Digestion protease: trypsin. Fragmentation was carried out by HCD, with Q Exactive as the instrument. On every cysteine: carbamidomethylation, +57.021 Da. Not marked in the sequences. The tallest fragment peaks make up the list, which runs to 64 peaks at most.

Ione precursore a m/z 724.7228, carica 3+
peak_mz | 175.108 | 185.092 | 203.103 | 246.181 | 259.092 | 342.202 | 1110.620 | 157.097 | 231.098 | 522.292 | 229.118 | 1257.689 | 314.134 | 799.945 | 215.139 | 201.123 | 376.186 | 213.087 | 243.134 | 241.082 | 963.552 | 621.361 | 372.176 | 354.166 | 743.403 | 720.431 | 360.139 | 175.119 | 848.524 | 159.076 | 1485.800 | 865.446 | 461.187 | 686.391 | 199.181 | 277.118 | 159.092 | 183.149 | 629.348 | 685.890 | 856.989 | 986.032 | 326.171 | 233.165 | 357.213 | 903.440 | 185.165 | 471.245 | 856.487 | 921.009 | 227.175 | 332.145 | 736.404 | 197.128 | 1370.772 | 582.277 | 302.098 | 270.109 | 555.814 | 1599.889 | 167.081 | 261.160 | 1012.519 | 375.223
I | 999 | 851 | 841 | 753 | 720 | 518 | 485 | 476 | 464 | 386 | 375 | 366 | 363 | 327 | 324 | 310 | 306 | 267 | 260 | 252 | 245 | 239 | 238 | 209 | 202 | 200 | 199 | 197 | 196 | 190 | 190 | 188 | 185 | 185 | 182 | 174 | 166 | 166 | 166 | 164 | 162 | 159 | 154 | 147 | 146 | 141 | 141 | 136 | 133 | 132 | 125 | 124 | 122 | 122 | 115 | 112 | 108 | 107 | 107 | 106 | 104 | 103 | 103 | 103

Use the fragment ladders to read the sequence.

In neutral form, the 3+ precursor at m/z 724.7228 has a mass of 2171.147 Da.

The y series is read from the C-terminus and starts from water plus a proton (19.018):
y2 246.181: +227.163 = perhaps K + V (order unknown)
y3 375.223: +129.042 = E
y4 522.292: +147.069 = F
y5 621.361: +99.069 = V
y6 720.431: +99.070 = V
y7 848.524: +128.093 = K
y8 963.552: +115.028 = D
y9 1110.620: +147.068 = F
y10 1257.689: +147.069 = F
y11 1370.772: +113.083 = L/I
y12 1485.800: +115.028 = D
How far from the last y ion to MH+? 686.35 = unidentified residues

b-ion series, N-terminus onward, starting at 1.007 (a proton):
b2 203.103: +202.096 = perhaps A + M, or T + T (order unknown)
b3 332.145: +129.042 = E
b4 461.187: +129.042 = E

Given the precursor mass, the b ion at 461.187 and the y ion at 1485.800 break bonds that are 226.17 apart: maybe L/I + L/I

Together the steps give [gap 202.096]EE[gap 226.17]DLFFDKVVFE[gap 227.163], with each open stretch written as its mass. Read L as L or I.

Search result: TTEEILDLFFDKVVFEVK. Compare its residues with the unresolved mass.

TT weighs 202.095, for the gap of 202.096.
IL weighs 226.168, for the gap of 226.17.
VK weighs 227.163, for the gap of 227.163.
Its calculated mass is 2171.140 Da, and the precursor gives 2171.147.

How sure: 99%
Labelled peaks: 175.108 -> a2, 185.092 -> b2-H2O, 199.181 -> internal-IL-CO, 201.123 -> internal-LD-CO, 203.103 -> b2, 213.087 -> internal-TE-H2O, 215.139 -> internal-EI-CO, 227.175 -> internal-IL, 229.118 -> internal-LD, 231.098 -> internal-TE, 233.165 -> internal-LF-CO, 241.082 -> internal-EE-H2O, 243.134 -> internal-EI, 246.181 -> y2, 259.092 -> internal-EE, 261.160 -> internal-LF, 277.118 -> internal-FE, 314.134 -> b3-H2O, 332.145 -> b3, 342.202 -> internal-ILD, 354.166 -> internal-EEI-H2O, 357.213 -> y3-H2O, 360.139 -> internal-TEE, 372.176 -> internal-EEI, 375.223 -> y3, 376.186 -> internal-DLF, 461.187 -> b4, 471.245 -> internal-EILD, 522.292 -> y4, 555.814 -> y9^2+, 621.361 -> y5, 629.348 -> y10^2+, 685.890 -> y11^2+, 686.391 -> y11^2+ iso1, 720.431 -> y6, 743.403 -> y12^2+, 799.945 -> y13^2+, 848.524 -> y7, 856.487 -> y14^2+, 856.989 -> y14^2+ iso1, 921.009 -> y15^2+, 963.552 -> y8, 1110.620 -> y9, 1257.689 -> y10, 1370.772 -> y11, 1485.800 -> y12